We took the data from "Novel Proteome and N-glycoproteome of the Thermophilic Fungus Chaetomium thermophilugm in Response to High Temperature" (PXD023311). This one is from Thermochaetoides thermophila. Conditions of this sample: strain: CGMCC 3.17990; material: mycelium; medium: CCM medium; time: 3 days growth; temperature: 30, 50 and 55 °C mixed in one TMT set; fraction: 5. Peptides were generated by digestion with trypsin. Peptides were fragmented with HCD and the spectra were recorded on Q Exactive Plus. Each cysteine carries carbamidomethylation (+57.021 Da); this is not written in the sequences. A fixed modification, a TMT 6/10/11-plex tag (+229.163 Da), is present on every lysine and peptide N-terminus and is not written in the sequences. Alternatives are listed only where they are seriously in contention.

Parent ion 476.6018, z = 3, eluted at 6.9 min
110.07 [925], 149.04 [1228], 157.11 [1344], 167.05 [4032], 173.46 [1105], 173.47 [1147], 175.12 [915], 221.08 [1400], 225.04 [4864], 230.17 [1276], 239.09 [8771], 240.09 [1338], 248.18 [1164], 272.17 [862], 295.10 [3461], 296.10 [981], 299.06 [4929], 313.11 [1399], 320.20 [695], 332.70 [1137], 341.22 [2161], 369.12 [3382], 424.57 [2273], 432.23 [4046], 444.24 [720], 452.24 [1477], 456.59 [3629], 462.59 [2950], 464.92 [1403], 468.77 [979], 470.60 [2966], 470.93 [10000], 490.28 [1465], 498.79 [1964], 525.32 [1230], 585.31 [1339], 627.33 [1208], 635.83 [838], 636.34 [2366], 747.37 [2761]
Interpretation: SDLSDRPRPR
Posterior probability: 99%
Modified residues: only the fixed ones; Molecular formula: C56[13C]4H103N20[15N]O19; Error: -0.6 ppm; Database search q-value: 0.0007; Measured neutral mass: 1426.784 Da; Order not shown by the fragments: S1-D2, L3-D5, P7-R8
Fragment matches: 157.11 y1-H2O, 175.12 y1, 230.17 cleaved tag, 272.17 y2, 332.70 y5-NH3^2+, 341.22 y5^2+, 432.23 b2, 452.24 b6^2+, 470.60 parent-H2O^3+, 470.93 parent-NH3^3+, 490.28 y8-NH3^2+, 498.79 y8^2+, 525.32 y4, 747.37 b5